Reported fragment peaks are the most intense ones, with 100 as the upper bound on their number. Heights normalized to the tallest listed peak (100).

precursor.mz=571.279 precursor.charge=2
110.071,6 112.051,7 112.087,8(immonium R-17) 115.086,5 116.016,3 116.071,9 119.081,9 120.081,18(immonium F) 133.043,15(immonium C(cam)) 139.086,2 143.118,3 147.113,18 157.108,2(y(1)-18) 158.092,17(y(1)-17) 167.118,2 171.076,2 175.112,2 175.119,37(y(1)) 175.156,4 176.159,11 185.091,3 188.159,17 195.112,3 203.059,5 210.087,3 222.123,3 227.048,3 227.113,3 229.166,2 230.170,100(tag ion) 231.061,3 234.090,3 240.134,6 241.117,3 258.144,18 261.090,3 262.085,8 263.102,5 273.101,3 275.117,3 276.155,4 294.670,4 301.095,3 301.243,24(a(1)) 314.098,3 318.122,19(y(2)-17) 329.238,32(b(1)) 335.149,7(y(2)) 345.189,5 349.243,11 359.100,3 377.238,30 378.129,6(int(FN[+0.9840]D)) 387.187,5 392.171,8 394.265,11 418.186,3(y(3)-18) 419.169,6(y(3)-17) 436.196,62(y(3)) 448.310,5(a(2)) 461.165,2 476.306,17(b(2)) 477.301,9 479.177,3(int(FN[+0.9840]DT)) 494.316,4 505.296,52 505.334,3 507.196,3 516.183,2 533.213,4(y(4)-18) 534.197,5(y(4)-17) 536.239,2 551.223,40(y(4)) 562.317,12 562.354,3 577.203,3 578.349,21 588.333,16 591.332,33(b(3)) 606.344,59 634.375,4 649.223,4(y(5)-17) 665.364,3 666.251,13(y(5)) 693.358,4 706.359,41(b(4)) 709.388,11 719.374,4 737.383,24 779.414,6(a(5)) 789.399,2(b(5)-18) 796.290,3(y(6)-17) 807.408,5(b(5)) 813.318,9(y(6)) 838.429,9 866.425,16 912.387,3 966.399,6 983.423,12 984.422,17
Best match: [+229.1629]-VFN[+0.9840]DTC[+57.0215]R
P(correct): 99%
Modifications: a TMT 6/10/11-plex tag on the N-terminus, deamidation on N3 and carbamidomethylation on C6; Elemental formula: C45[13C]4H77N12[15N]O16S; Monoisotopic mass: 1140.5436 Da; Share of listed intensity explained: 49%; Protein match: Leucine-rich PPR motif-containing protein, mitochondrial (LRPPRC, P42704); Stretches of unproven order: none

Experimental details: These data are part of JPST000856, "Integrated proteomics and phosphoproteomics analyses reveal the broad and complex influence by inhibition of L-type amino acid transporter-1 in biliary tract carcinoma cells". Organism of origin: Homo sapiens. Sample conditions: strain: KKU-100; material: biliary tract cancer cells; extract: whole proteome. The proteins had been digested by trypsin. The instrument in this experiment was Q Exactive.